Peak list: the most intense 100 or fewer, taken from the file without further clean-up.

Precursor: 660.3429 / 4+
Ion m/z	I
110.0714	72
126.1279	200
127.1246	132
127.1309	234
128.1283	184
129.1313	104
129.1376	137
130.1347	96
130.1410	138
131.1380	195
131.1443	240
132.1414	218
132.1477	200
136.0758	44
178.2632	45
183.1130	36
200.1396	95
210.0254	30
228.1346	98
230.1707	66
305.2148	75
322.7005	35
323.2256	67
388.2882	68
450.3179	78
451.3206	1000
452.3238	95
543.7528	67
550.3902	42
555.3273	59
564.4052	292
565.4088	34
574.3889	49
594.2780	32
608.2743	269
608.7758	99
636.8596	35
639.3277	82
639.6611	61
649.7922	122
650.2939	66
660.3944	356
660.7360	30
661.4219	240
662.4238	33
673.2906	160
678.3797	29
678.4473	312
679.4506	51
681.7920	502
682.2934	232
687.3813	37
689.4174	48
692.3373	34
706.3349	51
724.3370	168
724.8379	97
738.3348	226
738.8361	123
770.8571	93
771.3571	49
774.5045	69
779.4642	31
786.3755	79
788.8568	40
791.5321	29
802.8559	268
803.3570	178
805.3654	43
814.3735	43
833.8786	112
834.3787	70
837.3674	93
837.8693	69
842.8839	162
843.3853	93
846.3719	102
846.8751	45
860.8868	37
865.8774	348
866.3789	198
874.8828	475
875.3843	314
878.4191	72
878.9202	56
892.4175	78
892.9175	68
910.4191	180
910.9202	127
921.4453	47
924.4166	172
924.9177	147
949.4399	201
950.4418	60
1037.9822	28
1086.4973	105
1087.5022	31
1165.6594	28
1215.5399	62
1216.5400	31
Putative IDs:
1. TREGNDLYHEM(+15.99)IESGVINLK(+304.21)	99%
Modified residues: oxidation on M11 and a TMTpro tag on K20 | Elemental formula: C107[13C]7H185N29[15N]2O38S | Precursor error: +1.2 ppm | Intensity explained: 72% | From protein: ATP synthase F(1) complex catalytic subunit beta, mitochondrial (Atp5f1b, P56480) | Taxon: Mus musculus
Peak assignments: 451.32 (y1), 681.79 (b11(2+)), 874.88 (b15(2+)), 865.88 (b15-18(2+)), 875.38 (b15(2+)+i), 678.45 (y3), 564.41 (y2), 608.27 (b10(2+)), 802.86 (b13(2+)), 131.14 (reporter ion), 127.13 (reporter ion), 682.29 (b11(2+)+i), 738.33 (b12(2+)), 132.14 (reporter ion), 949.44 (b8), 132.15 (reporter ion), 126.13 (reporter ion), 866.38 (b15-18(2+)+i), 131.14 (reporter ion), 128.13 (reporter ion), 803.36 (b13(2+)+i), 924.42 (b16(2+)), 673.29 (b6), 924.92 (b16(2+)+i), 130.14 (reporter ion), 129.14 (reporter ion), 127.12 (reporter ion), 738.84 (b12(2+)+i), 1086.50 (b9), 129.13 (reporter ion), 846.37 (b14(2+)), 608.78 (b10(2+)+i), 228.13 (internal-IN), 130.13 (reporter ion), 452.32 (y1+i), 200.14 (internal-IN-28), 837.37 (b14-18(2+)), 786.38 (b7), 305.21 (cleaved tag), 110.07 (imm H), 774.50 (y4-17), 837.87 (b14-18(2+)+i), 543.75 (b9(2+)), 1215.54 (b10), 950.44 (b8+i), 679.45 (y3+i), 921.45 (a8), 846.88 (b14(2+)+i), 136.08 (imm Y), 565.41 (y2+i), 1087.50 (b9+i), 1216.54 (b10+i), 791.53 (y4), 1037.98 (b18(2+))

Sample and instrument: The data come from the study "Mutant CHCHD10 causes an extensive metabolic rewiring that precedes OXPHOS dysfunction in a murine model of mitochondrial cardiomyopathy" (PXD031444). Sample species: Mus musculus. Sample details: material: heart. The enzyme used for digestion was trypsin. For these measurements the instrument was Orbitrap Fusion Lumos and fragmentation was done by HCD.